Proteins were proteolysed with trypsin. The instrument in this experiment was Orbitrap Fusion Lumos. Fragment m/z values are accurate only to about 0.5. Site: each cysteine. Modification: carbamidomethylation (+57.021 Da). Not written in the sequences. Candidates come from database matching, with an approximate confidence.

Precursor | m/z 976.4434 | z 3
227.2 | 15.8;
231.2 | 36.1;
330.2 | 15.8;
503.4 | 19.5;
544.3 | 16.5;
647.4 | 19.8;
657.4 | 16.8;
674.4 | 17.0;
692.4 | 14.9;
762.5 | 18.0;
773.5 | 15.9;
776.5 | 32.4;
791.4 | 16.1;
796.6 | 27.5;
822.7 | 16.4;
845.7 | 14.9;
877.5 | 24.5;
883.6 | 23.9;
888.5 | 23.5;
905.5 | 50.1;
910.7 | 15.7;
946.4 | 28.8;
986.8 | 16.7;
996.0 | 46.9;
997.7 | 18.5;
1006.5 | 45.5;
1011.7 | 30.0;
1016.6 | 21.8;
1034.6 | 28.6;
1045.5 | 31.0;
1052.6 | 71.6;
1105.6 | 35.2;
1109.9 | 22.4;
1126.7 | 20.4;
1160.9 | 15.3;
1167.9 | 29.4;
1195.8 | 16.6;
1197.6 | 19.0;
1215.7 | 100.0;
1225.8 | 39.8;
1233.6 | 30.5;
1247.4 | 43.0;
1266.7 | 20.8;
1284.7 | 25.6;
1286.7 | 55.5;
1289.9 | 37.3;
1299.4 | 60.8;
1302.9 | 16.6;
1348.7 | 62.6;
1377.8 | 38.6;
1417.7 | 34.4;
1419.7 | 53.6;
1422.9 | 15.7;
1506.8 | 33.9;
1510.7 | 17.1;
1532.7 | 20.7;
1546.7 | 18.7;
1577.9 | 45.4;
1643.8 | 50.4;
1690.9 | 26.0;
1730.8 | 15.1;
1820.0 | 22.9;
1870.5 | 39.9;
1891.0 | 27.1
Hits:
  QGYETLVDAGYSPEMAYFECLNELK | 0.99
PTMs: only the fixed ones
Theoretical neutral mass: 2926.3041 Da
Share of listed intensity explained: 44%
Bond coverage: 16 of 24
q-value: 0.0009
Observed mass: 2926.308 Da
Order taken from the database: Q1-Y3, T5-L6, A9-G10, C20-L21, N22-K25
Peak annotations: 503.4 -> y4, 674.4 -> b6-H2O, 692.4 -> b6, 773.5 -> b7-H2O, 776.5 -> y6, 791.4 -> b7, 822.7 -> y13^2, 888.5 -> b8-H2O or y7-NH3, 905.5 -> y7, 1006.5 -> a10, 1011.7 -> y17^2, 1016.6 -> b10-H2O, 1034.6 -> b10, 1052.6 -> y8, 1197.6 -> b11, 1215.7 -> y9, 1225.8 -> y21^2, 1266.7 -> b12-H2O, 1284.7 -> b12, 1286.7 -> y10, 1289.9 -> y22^2, 1417.7 -> y11, 1510.7 -> b14, 1546.7 -> y12, 1643.8 -> y13, 1730.8 -> y14